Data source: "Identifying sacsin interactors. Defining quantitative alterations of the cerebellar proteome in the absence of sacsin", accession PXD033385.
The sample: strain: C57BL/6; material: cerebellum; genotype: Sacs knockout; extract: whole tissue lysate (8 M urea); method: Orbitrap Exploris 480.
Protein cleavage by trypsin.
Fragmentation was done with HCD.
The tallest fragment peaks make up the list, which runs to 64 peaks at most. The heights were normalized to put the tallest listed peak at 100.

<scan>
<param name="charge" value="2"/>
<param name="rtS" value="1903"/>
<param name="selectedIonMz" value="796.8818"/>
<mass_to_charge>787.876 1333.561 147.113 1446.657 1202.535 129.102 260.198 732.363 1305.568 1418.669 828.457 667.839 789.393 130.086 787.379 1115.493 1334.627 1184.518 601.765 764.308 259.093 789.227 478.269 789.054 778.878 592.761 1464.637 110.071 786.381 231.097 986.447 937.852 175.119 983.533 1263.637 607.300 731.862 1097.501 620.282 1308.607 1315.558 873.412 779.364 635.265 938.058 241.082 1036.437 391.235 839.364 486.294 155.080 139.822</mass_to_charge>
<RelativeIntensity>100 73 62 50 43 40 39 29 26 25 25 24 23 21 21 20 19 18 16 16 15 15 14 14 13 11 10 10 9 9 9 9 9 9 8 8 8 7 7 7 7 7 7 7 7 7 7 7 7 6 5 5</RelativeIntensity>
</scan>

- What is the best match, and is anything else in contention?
  EEAGSLRNEESMLK, probability 99%

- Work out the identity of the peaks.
  147.113 is y1; 260.198 is y2; 391.235 is y3; 478.269 is y4; 607.300 is y5; 1263.637 is y11; 667.839 is y12^2; 732.363 is y13^2; 259.093 is b2; 986.447 is b9; 1115.493 is b10; 1202.535 is b11; 601.765 is b11^2; 1333.561 is b12; 1446.657 is b13; 129.102 is y1-18; 130.086 is y1-17; 241.082 is b2-18; 1097.501 is b10-18; 1184.518 is b11-18; 592.761 is b11-18^2; 1315.558 is b12-18; 231.097 is a2; 1305.568 is a12; 787.876 is parent-18^2